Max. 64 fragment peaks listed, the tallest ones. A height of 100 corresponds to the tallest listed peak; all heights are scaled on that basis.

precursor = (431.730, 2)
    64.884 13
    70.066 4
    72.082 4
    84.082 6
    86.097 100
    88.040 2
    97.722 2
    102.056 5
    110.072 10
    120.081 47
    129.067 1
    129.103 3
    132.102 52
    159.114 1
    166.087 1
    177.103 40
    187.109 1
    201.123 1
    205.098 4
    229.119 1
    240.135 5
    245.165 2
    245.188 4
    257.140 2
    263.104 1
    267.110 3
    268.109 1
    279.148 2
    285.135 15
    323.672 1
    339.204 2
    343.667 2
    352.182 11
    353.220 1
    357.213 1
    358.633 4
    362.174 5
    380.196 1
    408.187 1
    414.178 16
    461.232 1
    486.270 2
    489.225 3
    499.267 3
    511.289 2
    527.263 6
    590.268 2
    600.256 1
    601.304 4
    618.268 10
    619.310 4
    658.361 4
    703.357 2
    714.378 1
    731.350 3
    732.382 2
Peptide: GFFHELL
Conf.: fairly high
Modifications: none
Molecular formula: C43H59N9O10
Intensity explained: 77%
Cleavages seen: 5 of 6
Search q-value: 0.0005
Protein match: EF-hand domain-containing protein (NEMVEDRAFT_v1g240187, A7RRJ7)
Protein's organism: Nematostella vectensis
Neutral mass: 861.445 Da
Order taken from the database: G1-F2
Peak labels:
L/I immonium: 86.10
E immonium: 102.06
H immonium: 110.07
F immonium: 120.08
y1+: 132.10
a2+: 177.10
b2+: 205.10
y2+: 245.19
int. FH-CO: 257.14
int. HE: 267.11
int. FH: 285.14
int. HEL: 380.20
int. FHE: 414.18
a4+: 461.23
b4+: 489.23
y4+: 511.29
int. FHEL: 527.26
b5-H2O+: 600.26
b5+: 618.27
y5+: 658.36
a6+: 703.36
b6+: 731.35

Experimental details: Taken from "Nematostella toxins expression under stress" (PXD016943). Origin (species): Nematostella vectensis. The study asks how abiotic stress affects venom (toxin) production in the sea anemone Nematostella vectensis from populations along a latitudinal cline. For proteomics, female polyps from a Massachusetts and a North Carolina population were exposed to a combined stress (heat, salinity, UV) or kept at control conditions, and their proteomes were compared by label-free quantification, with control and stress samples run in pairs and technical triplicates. Sample conditions: material: whole polyps (3 females pooled); strain: North Carolina population; treatment: control (20 °C, normal conditions). Peptides were produced with trypsin as the protease. Fragment spectra were generated by HCD and measured on Q Exactive.